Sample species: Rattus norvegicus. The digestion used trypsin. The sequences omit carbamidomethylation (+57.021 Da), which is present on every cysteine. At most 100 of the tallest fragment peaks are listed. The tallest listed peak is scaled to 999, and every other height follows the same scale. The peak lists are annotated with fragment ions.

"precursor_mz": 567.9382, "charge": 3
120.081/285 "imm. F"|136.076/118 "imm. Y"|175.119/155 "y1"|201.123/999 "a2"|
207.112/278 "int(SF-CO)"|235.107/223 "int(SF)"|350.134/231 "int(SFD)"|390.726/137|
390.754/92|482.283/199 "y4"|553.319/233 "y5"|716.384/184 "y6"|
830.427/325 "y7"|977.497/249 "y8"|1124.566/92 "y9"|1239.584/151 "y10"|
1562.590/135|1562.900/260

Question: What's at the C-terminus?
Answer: Residue: arginine (R).

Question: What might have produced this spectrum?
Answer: DISFDFFNYAGLHR
Chance of being right: 99%

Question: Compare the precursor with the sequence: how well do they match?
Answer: From the calculated m/z, 567.9388, an error of -1.1 ppm follows.

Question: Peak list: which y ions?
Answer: y1, y4, y5, y6, y7, y8, y9 and y10.

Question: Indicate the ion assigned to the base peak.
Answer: The peak at m/z 201.123 comes from a2, that is, the first 2 residues (DI), charge 1+, minus CO.

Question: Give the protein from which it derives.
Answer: Beta-glucuronidase (Gusb, P06760), residues 202 to 215.